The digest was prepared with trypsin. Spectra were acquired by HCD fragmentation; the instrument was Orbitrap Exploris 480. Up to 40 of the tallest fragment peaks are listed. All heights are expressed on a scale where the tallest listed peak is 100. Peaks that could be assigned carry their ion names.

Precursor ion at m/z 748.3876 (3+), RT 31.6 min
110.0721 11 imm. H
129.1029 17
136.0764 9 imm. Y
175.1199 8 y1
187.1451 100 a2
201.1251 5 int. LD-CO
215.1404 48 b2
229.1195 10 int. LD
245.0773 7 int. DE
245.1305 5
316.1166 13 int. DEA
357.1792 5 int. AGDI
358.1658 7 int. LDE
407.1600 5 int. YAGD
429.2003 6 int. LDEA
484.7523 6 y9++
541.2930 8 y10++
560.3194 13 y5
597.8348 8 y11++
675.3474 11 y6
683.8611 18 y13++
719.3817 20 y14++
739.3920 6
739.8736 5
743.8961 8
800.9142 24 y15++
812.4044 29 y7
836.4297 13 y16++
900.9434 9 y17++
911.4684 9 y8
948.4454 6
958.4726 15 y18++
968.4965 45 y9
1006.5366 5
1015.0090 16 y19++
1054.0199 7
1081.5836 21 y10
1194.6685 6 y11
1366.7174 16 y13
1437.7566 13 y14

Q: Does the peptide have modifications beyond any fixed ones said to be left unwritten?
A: Nope.

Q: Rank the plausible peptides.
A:
- TILDEAYAGDIIGVHDNGTLR, 99%

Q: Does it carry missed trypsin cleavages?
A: It has none.

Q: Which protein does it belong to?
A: Peptide chain release factor 3 (prfC, A0A8S0Y386), residues 375 to 395.

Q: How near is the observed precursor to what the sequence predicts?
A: The calculated m/z comes out at 748.3816, for an error of +8.0 ppm.